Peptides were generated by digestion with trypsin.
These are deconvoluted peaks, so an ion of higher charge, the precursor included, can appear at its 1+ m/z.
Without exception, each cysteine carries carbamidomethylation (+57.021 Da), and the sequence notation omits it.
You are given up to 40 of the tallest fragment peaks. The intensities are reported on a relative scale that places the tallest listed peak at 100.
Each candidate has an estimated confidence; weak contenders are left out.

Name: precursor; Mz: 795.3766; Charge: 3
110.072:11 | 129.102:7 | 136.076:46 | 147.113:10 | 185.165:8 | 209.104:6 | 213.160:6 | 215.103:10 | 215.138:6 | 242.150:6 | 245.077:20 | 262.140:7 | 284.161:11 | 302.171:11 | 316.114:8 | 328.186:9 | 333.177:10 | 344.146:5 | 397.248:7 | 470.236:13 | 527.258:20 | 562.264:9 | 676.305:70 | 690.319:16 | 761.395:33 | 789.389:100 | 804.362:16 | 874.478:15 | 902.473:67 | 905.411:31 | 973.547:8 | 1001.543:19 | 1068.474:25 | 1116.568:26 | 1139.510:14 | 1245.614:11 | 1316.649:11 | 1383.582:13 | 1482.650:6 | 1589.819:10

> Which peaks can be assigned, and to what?
110.072 (immonium H) | 129.102 (y1-H2O+) | 136.076 (immonium Y) | 147.113 (y1+) | 185.165 (internal LV-CO) | 209.104 (internal HA) | 213.160 (internal LV) | 215.103 (internal VD) | 245.077 (internal DE) | 262.140 (y2+) | 316.114 (internal DEA) | 328.186 (internal LVD) | 333.177 (y3+) | 344.146 (internal VDE) | 470.236 (y4+) | 527.258 (y5+) | 562.264 (b4+) | 676.305 (b5+) | 690.319 (y6+) | 761.395 (a6+) | 789.389 (b6+) | 804.362 (y7+) | 874.478 (a7+) | 902.473 (b7+) | 905.411 (y8+) | 973.547 (a8+) | 1001.543 (b8+) | 1068.474 (y9+) | 1116.568 (b9+) | 1139.510 (y10+) | 1245.614 (b10+) | 1316.649 (b11+) | 1383.582 (y12+) | 1482.650 (y13+)

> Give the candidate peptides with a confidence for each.
- RFEENILVDEAYTNYGHADK [99%]